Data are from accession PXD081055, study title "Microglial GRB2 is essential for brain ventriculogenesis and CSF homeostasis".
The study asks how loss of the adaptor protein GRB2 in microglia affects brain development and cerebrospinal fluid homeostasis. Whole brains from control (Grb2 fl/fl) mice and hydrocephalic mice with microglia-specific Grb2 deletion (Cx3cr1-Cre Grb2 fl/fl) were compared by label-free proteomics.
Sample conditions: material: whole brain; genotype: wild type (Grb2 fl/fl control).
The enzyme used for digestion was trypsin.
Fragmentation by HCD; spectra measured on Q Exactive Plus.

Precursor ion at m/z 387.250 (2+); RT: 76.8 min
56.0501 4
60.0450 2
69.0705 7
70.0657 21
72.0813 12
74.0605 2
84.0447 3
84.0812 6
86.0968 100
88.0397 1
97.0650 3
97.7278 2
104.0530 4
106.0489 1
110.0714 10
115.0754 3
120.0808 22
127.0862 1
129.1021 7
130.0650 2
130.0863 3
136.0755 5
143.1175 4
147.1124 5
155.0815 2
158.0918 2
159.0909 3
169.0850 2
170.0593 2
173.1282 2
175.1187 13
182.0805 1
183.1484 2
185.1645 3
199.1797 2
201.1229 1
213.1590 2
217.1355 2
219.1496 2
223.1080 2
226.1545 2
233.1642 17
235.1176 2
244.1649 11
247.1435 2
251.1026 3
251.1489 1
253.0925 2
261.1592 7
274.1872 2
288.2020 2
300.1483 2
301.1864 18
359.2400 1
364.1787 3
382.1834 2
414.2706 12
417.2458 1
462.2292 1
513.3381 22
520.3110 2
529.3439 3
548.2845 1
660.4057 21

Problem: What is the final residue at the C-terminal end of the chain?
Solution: Lysine (K)

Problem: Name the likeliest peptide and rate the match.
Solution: IFVLGPK
Assignment confidence: 99%

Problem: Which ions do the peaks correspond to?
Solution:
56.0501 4 unassigned
60.0450 2 unassigned
69.0705 7 unassigned
70.0657 21 imm. P
72.0813 12 imm. V
74.0605 2 unassigned
84.0447 3 unassigned
84.0812 6 imm. K-NH3
86.0968 100 imm. L/I
88.0397 1 unassigned
97.0650 3 unassigned
97.7278 2 unassigned
104.0530 4 unassigned
106.0489 1 unassigned
110.0714 10 unassigned
115.0754 3 unassigned
120.0808 22 imm. F
127.0862 1 int(GP-CO)
129.1021 7 y1-H2O
130.0650 2 unassigned
130.0863 3 y1-NH3
136.0755 5 unassigned
143.1175 4 unassigned
147.1124 5 y1
155.0815 2 int(GP)
158.0918 2 unassigned
159.0909 3 unassigned
169.0850 2 unassigned
170.0593 2 unassigned
173.1282 2 unassigned
175.1187 13 unassigned
182.0805 1 unassigned
183.1484 2 unassigned
185.1645 3 int(VL-CO)
199.1797 2 unassigned
201.1229 1 unassigned
213.1590 2 int(VL)
217.1355 2 unassigned
219.1496 2 int(FV-CO)
223.1080 2 unassigned
226.1545 2 y2-H2O
233.1642 17 a2
235.1176 2 unassigned
244.1649 11 y2
247.1435 2 int(FV)
251.1026 3 unassigned
251.1489 1 unassigned
253.0925 2 unassigned
261.1592 7 b2
274.1872 2 unassigned
288.2020 2 unassigned
300.1483 2 unassigned
301.1864 18 y3
359.2400 1 unassigned
364.1787 3 unassigned
382.1834 2 unassigned
414.2706 12 y4
417.2458 1 int(FVLG)
462.2292 1 unassigned
513.3381 22 y5
520.3110 2 unassigned
529.3439 3 unassigned
548.2845 1 unassigned
660.4057 21 y6

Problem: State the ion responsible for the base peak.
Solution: The peak at m/z 86.0968 is imm. L/I: the immonium ion of leucine or isoleucine.

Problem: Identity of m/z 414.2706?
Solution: The signal at m/z 414.2706 is annotated y4: the last 4 residues (LGPK), charge 1+.

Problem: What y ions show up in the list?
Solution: y1, y2, y3, y4, y5 and y6.

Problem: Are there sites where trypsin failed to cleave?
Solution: Missed sites: 0.